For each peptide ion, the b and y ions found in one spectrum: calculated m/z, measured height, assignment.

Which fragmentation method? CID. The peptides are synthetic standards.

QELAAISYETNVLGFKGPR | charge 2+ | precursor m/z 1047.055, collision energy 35
1467.759 100 = y13
661.378 49 = y6
873.531 38 = y8
774.462 38 = y7
1380.727 34 = y12
1088.621 34 = y10
987.573 30 = y9
918.504 30 = y17++
1217.664 29 = y11
1580.843 22 = y14
1005.489 22 = b9
457.288 18 = y4
983.026 17 = y18++
604.357 16 = y5
1764.917 13 = b16
1651.880 13 = y15
911.473 12 = b17++
790.925 11 = y14++
371.193 10 = b3
329.193 10 = y3
626.351 10 = b6
609.336 10 = y11++
734.383 9 = y13++
1220.579 8 = b11
1722.917 7 = y16
1489.753 7 = b14
713.383 7 = b7
442.230 6 = b4
1432.732 6 = b13
861.962 5 = y16++
690.867 4 = y12++
513.267 4 = b5
1636.822 4 = b15
1106.536 4 = b10
876.446 3 = b8
1836.001 3 = y17
1821.938 2 = b17
1319.648 2 = b12
1918.991 2 = b18
494.290 1 = y9++

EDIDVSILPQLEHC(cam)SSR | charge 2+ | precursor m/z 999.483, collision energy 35
912.428 100 = b16++
982.509 71 = b9
1736.816 11 = b15
1426.711 10 = y12
934.962 9 = y16++
885.456 7 = b8
775.315 6 = y6
557.259 5 = y9++
572.256 5 = b5
1226.595 4 = y10
509.214 4 = y4
772.372 4 = b7
825.396 4 = b14++
868.912 3 = b15++
820.907 3 = y14++
713.859 2 = y12++
877.449 2 = y15++
508.733 2 = y8++
763.393 2 = y13++
1823.848 1 = b16
613.801 1 = y10++
1868.917 1 = y16
1113.511 1 = y9
659.288 1 = b6
1110.568 1 = b10
1489.753 1 = b13
349.183 1 = y3
1753.890 1 = y15
670.343 1 = y11++
1525.779 1 = y13
1223.652 1 = b11
473.188 1 = b4
1649.784 1 = b14
1016.458 1 = y8
358.161 1 = b3
1339.679 1 = y11

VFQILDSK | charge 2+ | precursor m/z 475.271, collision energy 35
703.398 100 = y6
575.340 41 = y5
247.144 38 = b2
375.203 27 = b3
349.172 19 = y3
462.256 18 = y4
234.145 17 = y2
716.398 14 = b6
601.371 12 = b5
425.737 10 = y7++
488.287 8 = b4
352.203 8 = y6++
850.467 7 = y7
803.430 2 = b7
147.113 1 = y1
288.174 1 = y5++
231.632 1 = y4++

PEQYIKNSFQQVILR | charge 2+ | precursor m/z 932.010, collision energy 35
1104.616 100 = y9
1232.711 91 = y10
990.573 42 = y8
1345.795 29 = y11
818.962 24 = y13++
518.225 20 = b4
903.541 19 = y7
355.161 17 = b3
631.309 17 = b5
1508.858 14 = y12
756.473 12 = y6
628.414 8 = y5
759.404 8 = b6
1462.733 8 = b12
1688.901 8 = b14
873.446 7 = b7
500.355 7 = y4
401.287 7 = y3
883.483 6 = y14++
1575.817 6 = b13
1235.605 5 = b10
1107.547 5 = b9
960.479 4 = b8
754.933 4 = y12++
1363.664 3 = b11
616.859 3 = y10++
673.401 2 = y11++
288.203 2 = y2
1636.917 2 = y13
788.412 1 = b13++
731.870 1 = b12++
618.306 1 = b10++
682.336 1 = b11++
452.274 1 = y7++
1765.960 1 = y14
552.812 1 = y9++
437.227 1 = b7++
554.277 1 = b9++
480.743 1 = b8++

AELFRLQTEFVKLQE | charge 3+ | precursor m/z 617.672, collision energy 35
763.435 100 = y6
769.422 98 = y12++
852.478 67 = b14++
858.483 29 = b7
993.525 27 = y8
892.477 22 = y7
788.448 18 = b13++
1088.573 13 = b9
730.425 11 = b6
959.531 9 = b8
667.859 7 = b11++
1334.710 7 = b11
731.906 5 = b12++
618.325 5 = b10++
616.366 4 = y5
890.486 4 = y14++
617.341 4 = b5
617.838 4 = y10++
1235.642 3 = b10
561.295 3 = y9++
446.742 2 = y7++
308.687 1 = y5++
309.174 1 = b5++
365.716 1 = b6++
1121.584 1 = y9
201.087 1 = b2
1234.668 1 = y10
1390.769 1 = y11
1462.805 1 = b12
1575.889 1 = b13

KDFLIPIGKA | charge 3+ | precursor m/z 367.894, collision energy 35
243.158 100 = y5++
485.308 50 = y5
617.366 41 = b5
504.282 30 = b4
309.186 20 = b5++
388.255 3 = y4
357.713 2 = b6++
414.255 2 = b7++
275.171 2 = y3
487.289 2 = y9++
299.700 1 = y6++
252.644 1 = b4++
714.419 1 = b6
391.198 1 = b3
598.392 1 = y6
218.150 1 = y2
442.766 1 = b8++
138.089 1 = y3++
196.102 1 = b3++
356.242 1 = y7++
827.503 1 = b7

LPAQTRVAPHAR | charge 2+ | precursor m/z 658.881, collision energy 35
650.373 100 = y6
480.268 18 = y4
837.494 16 = b8
1142.643 16 = b11
571.825 11 = b11++
551.305 11 = y5
536.307 9 = b10++
602.339 8 = y11++
553.812 6 = y10++
1071.606 6 = b10
518.294 4 = y9++
667.389 4 = b6
766.457 3 = b7
246.156 2 = y2
410.240 2 = b4
454.265 1 = y8++
467.777 1 = b9++
934.547 1 = b9
282.181 1 = b3
383.215 1 = y3
419.251 1 = b8++
211.144 1 = b2
1035.581 1 = y9
511.287 1 = b5
907.522 1 = y8
806.474 1 = y7
1106.618 1 = y10
334.198 1 = b6++
1203.671 1 = y11

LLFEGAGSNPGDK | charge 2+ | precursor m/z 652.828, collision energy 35
539.744 100 = y11++
802.369 87 = y9
674.310 76 = y7
1078.480 53 = y11
416.214 50 = y4
931.412 41 = y10
631.345 40 = b6
530.257 27 = y5
617.289 24 = y6
745.348 22 = y8
503.286 22 = b4
889.441 22 = b9
227.175 12 = b2
775.398 11 = b8
374.244 11 = b3
560.308 10 = b5
688.366 8 = b7
1158.543 7 = b12
596.286 7 = y12++
466.209 6 = y10++
1043.516 3 = b11
319.161 2 = y3
986.494 2 = b10
262.140 1 = y2
1191.564 1 = y12
401.688 1 = y9++
373.177 1 = y8++
309.148 1 = y6++

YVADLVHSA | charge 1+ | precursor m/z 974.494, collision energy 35
798.414 100 = b7
885.446 92 = b8
661.356 24 = b6
314.146 19 = y3
562.287 14 = b5
712.362 12 = y7
526.298 9 = y5
641.325 7 = y6
413.214 5 = y4
449.203 5 = b4
334.176 1 = b3
811.431 1 = y8

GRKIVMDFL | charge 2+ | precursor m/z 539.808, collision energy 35
511.297 100 = y8++
474.260 57 = b8++
800.445 17 = b7
685.418 13 = b6
400.726 12 = b7++
279.170 11 = y2
554.377 8 = b5
947.513 7 = b8
394.197 5 = y3
525.238 4 = y4
455.309 3 = b4
343.213 3 = b6++
342.225 1 = b3
214.130 1 = b2
865.485 1 = y7
737.390 1 = y6
624.306 1 = y5
228.158 1 = b4++
1021.586 1 = y8

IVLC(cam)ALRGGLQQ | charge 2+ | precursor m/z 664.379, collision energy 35
591.345 100 = b11++
558.303 93 = y10++
826.497 93 = b7
1053.624 64 = b10
1181.682 51 = b11
502.262 44 = y5
940.540 41 = b9
658.363 35 = y6
1002.515 33 = y9
557.312 31 = b5
386.227 27 = y7++
842.484 24 = y8
486.274 24 = b4
388.219 21 = y3
1115.599 19 = y10
771.447 16 = y7
501.761 16 = y9++
275.135 13 = y2
883.518 12 = b8
470.773 12 = b9++
527.315 12 = b10++
326.244 8 = b3
213.160 8 = b2
670.396 8 = b6
445.241 7 = y4
442.263 6 = b8++

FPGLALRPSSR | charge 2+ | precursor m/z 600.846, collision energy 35
446.236 100 = y4
527.312 74 = y10++
755.456 55 = b7
478.785 47 = y9++
939.541 46 = b9
1026.573 39 = b10
486.271 24 = b5
470.274 20 = b9++
302.150 19 = b3
715.421 17 = y6
786.458 13 = y7
245.128 13 = b2
415.234 12 = b4
956.564 10 = y9
175.119 9 = y1
450.275 8 = y8++
1053.616 7 = y10
358.214 5 = y6++
349.183 5 = y3
393.733 5 = y7++
513.790 5 = b10++
262.151 4 = y2
852.509 4 = b8
899.542 3 = y8
378.232 2 = b7++